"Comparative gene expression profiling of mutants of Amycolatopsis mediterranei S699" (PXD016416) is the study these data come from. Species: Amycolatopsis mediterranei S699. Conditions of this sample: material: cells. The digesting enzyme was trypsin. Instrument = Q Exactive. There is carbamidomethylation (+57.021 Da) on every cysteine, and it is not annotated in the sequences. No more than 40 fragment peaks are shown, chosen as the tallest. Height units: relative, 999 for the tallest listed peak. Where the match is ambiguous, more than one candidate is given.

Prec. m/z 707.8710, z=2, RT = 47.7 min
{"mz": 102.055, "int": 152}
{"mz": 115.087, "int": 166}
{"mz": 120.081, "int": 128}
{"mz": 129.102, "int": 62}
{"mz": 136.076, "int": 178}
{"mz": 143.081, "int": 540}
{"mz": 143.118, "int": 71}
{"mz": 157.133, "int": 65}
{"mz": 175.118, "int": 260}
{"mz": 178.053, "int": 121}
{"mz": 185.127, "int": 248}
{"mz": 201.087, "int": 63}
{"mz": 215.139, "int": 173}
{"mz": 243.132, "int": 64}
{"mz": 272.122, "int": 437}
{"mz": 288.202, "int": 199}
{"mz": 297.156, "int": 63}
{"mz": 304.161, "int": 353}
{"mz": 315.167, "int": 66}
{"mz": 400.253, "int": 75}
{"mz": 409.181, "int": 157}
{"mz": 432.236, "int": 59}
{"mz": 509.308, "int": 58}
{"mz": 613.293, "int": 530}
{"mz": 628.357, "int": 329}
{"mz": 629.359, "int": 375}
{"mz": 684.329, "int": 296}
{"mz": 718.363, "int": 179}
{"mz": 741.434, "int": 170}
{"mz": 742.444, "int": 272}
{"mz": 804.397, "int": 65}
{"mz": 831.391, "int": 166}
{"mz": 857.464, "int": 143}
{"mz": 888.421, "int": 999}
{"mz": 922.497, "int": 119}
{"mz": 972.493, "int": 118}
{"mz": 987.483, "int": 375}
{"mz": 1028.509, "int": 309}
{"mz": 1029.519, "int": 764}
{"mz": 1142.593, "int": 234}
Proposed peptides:
1. GLGSLVGFAPPDER, very strong, 99%
Mods: none; Formula: C63H99N17O20; Precursor mass error: +1.6 ppm; Share of listed intensity explained: 38%; Backbone bonds with an ion: 8 of 13; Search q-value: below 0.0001; Neutral mass: 1413.727 Da
Ion assignments:
y(1) 175.118
y(2) 304.161
y(5) 613.293
y(6) 684.329
y(7) 831.391
y(8) 888.421
y(9) 987.483
b(4) 315.167
b(4)-H2O 297.156
b(6)-H2O 509.308
a(2) 143.118
imm(E) 102.055
imm(F) 120.081
Likely also present: AAELGDDLPVAWR [z=2] - b(2) 143.081, b(3) 272.122, y(3) 432.236, y(5) 628.357, y(6) 741.434, y(9) 1028.509